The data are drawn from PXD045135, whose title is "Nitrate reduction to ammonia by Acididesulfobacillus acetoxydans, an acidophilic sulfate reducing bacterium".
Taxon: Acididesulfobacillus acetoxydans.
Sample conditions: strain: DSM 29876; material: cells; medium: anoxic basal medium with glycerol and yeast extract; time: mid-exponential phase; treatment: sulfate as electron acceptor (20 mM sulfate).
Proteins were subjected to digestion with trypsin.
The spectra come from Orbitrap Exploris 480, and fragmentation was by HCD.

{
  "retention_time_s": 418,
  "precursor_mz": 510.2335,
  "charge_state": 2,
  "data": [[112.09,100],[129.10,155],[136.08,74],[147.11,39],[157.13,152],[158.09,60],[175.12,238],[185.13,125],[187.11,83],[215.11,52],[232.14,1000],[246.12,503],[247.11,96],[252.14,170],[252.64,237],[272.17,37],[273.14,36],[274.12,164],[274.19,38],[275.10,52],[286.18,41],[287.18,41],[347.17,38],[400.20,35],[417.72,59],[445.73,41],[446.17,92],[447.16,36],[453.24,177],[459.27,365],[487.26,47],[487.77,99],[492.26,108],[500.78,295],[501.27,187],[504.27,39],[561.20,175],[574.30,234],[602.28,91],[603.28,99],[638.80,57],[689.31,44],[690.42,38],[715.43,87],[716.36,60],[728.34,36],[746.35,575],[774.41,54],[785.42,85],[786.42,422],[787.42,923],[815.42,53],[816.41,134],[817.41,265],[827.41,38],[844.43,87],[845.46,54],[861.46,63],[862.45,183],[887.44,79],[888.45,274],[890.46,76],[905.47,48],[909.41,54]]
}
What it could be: none found